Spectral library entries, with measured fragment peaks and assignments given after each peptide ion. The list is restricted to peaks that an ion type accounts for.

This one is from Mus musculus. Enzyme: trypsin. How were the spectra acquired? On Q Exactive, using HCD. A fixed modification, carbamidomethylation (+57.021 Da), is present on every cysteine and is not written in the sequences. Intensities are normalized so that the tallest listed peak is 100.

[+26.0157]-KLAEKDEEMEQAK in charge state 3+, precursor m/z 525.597
127.123 22 a1
129.102 100 y1-H2O
130.086 33 y1-NH3
147.112 34 y1
155.118 26 b1
218.150 21 y2
268.201 5 b2
322.212 6 b3-NH3
328.198 6 y3-H2O
329.181 13 y3-NH3
339.239 7 b3
346.208 11 y3
347.692 7 b6-NH3^2
356.205 5 b6^2
374.119 9 int DEE
389.149 9 int MEQ
440.288 5 a4
451.254 13 b4-NH3
457.240 9 y4-H2O
468.282 18 b4
475.251 16 y4
519.921 6 precursor-NH3^3
606.292 26 y5
735.333 16 y6
864.375 13 y7
979.402 14 y8
Match confidence: strong